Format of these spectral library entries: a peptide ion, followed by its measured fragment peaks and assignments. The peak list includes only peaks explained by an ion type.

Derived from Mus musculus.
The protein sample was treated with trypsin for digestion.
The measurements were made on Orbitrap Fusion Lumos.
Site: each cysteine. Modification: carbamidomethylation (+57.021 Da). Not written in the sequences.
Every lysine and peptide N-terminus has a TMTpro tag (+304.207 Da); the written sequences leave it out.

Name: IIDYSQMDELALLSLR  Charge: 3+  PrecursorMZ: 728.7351
    136.08 Th, 39 (imm Y)
    157.13 Th, 2 (internal LA-CO)
    158.09 Th, 4 (y1-NH3)
    173.13 Th, 4 (internal LS-CO)
    175.12 Th, 15 (y1)
    185.13 Th, 3 (internal LA)
    198.09 Th, 4 (internal SQ-H2O)
    201.12 Th, 4 (internal LS)
    215.14 Th, 2 (internal EL-CO)
    216.10 Th, 7 (internal SQ)
    217.08 Th, 2 (internal DE-CO)
    219.08 Th, 1 (internal MD-CO)
    229.12 Th, 3 (internal ID)
    233.09 Th, 3 (internal YS-H2O)
    243.13 Th, 2 (internal EL)
    245.08 Th, 10 (internal DE)
    247.07 Th, 5 (internal MD)
    251.10 Th, 5 (internal YS)
    271.18 Th, 4 (y2-NH3)
    288.20 Th, 6 (y2)
    296.16 Th, 1 (internal ELA-H2O)
    298.21 Th, 3 (internal LAL)
    305.21 Th, 8 (tag ion)
    314.17 Th, 1 (internal ELA)
    358.11 Th, 3 (internal MDE-H2O)
    358.16 Th, 4 (internal DEL)
    358.21 Th, 5 (y3-NH3)
    375.13 Th, 2 (internal QMD)
    375.23 Th, 19 (y3)
    376.12 Th, 5 (internal MDE)
    390.30 Th, 10 (a1)
    418.30 Th, 38 (b1)
    429.20 Th, 5 (internal DELA)
    462.17 Th, 1 (internal SQMD)
    471.29 Th, 2 (y4-NH3)
    488.32 Th, 19 (y4)
    503.39 Th, 1 (a2)
    531.38 Th, 23 (b2)
    601.40 Th, 23 (y5)
    646.41 Th, 100 (b3)
    672.44 Th, 41 (y6)
    781.48 Th, 6 (a4)
    785.52 Th, 26 (y7)
    809.47 Th, 37 (b4)
    868.51 Th, 2 (a5)
    878.49 Th, 23 (b5-H2O)
    896.50 Th, 21 (b5)
    896.56 Th, 5 (y8-H2O)
    914.57 Th, 22 (y8)
    996.57 Th, 2 (a6)
    1006.55 Th, 11 (b6-H2O)
    1024.56 Th, 18 (b6)
    1029.59 Th, 39 (y9)
    1155.60 Th, 5 (b7)
    1160.63 Th, 27 (y10)
    1270.63 Th, 2 (b8)
    1271.66 Th, 4 (y11-NH3)
    1288.69 Th, 3 (y11)
    1375.72 Th, 3 (y12)
    1399.67 Th, 4 (b9)
Chance of being right: 99%

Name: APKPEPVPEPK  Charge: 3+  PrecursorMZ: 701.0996
    169.13 Th, 5 (internal PV-CO)
    197.13 Th, 3 (internal PV)
    199.11 Th, 8 (internal PE-CO)
    227.10 Th, 15 (internal PE)
    274.69 Th, 2 (y2(2+))
    305.21 Th, 34 (tag ion)
    324.16 Th, 7 (internal PEP)
    348.26 Th, 18 (a1)
    376.25 Th, 43 (b1)
    423.22 Th, 5 (internal PEPV)
    451.32 Th, 21 (y1)
    473.30 Th, 2 (b2)
    530.36 Th, 19 (y2-H2O)
    548.37 Th, 100 (y2)
    659.40 Th, 5 (y3-H2O)
    677.42 Th, 3 (y3)
    756.46 Th, 15 (y4-H2O)
    774.47 Th, 51 (y4)
    853.51 Th, 3 (internal PKPEP)
    905.61 Th, 17 (b3)
    952.58 Th, 6 (y6-H2O)
    970.59 Th, 9 (y6)
    1103.71 Th, 8 (a5)
    1131.70 Th, 22 (b5)
    1196.68 Th, 8 (y8)
    1228.76 Th, 5 (b6)
    1299.83 Th, 6 (a7)
    1327.82 Th, 6 (b7)
Chance of being right: 99%

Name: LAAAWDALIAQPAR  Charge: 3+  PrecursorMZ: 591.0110
    157.13 Th, 2 (internal AL-CO)
    158.09 Th, 1 (y1-NH3)
    159.09 Th, 46 (imm W)
    169.10 Th, 2 (internal PA)
    175.12 Th, 10 (y1)
    185.13 Th, 2 (internal AL)
    187.07 Th, 3 (internal DA)
    199.18 Th, 3 (internal LI-CO)
    200.10 Th, 2 (internal AQ)
    227.18 Th, 2 (internal LI)
    229.13 Th, 2 (y2-NH3)
    230.13 Th, 1 (internal AW-CO)
    246.16 Th, 1 (y2)
    258.12 Th, 3 (internal AW)
    297.16 Th, 1 (internal AQP)
    300.16 Th, 2 (internal DAL)
    302.11 Th, 21 (internal WD)
    305.21 Th, 3 (tag ion)
    313.19 Th, 1 (internal IAQ)
    326.18 Th, 19 (y3-NH3)
    343.21 Th, 18 (y3)
    373.15 Th, 12 (internal AWD)
    390.30 Th, 3 (a1)
    418.30 Th, 13 (b1)
    444.19 Th, 2 (internal AAWD)
    453.26 Th, 4 (y4-H2O)
    454.24 Th, 5 (y4-NH3)
    471.27 Th, 13 (y4)
    489.34 Th, 21 (b2)
    525.28 Th, 2 (y5-NH3)
    532.38 Th, 2 (a3)
    542.30 Th, 57 (y5)
    560.37 Th, 54 (b3)
    603.41 Th, 4 (a4)
    631.41 Th, 100 (b4)
    638.36 Th, 1 (y6-NH3)
    655.39 Th, 56 (y6)
    768.47 Th, 23 (y7)
    789.49 Th, 1 (a5)
    817.49 Th, 14 (b5)
    839.51 Th, 17 (y8)
    932.52 Th, 28 (b6)
    954.54 Th, 16 (y9)
    975.56 Th, 1 (a7)
    1003.55 Th, 21 (b7)
    1116.63 Th, 4 (b8)
    1140.61 Th, 2 (y10)
Chance of being right: 99%